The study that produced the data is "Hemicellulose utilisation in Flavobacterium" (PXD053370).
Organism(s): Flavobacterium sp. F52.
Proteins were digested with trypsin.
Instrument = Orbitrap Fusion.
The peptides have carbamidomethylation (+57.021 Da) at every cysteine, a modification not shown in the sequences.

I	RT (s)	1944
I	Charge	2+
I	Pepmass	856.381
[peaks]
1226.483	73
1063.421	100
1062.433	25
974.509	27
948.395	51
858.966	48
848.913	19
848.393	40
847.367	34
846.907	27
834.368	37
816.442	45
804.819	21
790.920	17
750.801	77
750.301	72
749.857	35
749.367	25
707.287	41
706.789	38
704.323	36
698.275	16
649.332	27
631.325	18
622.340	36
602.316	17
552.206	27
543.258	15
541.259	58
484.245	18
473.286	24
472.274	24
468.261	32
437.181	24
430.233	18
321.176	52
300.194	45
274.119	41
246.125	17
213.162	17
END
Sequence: LVSWYDN[+0.9840]EYGYSSK [0.99]
Modifications: deamidation on N7
Elemental formula: C79H106N16O27
Calculated mass: 1710.7413 Da
Matched intensity: 65%
Precursor neutral mass: 1710.747 Da
Residues whose order the peaks leave open: L1-V2, N7-E8, S12-K14
Annotated peaks: y9 = 1063.421, y12²⁺+i = 750.801, y10 = 1226.483, y12²⁺ = 750.301, y5 = 541.259, y3 = 321.176, y8 = 948.395, b3 = 300.194, internal-SW = 274.119, y11²⁺+i = 707.287, y11²⁺ = 706.789, y6 = 704.323, p-H2O²⁺ = 847.367, b4-H2O = 468.261, b5 = 649.332, internal-SWYD = 552.206, internal-SWY = 437.181, y4 = 484.245, b5-H2O = 631.325, b2 = 213.162, internal-SW-CO = 246.125, y11-NH3²⁺ = 698.275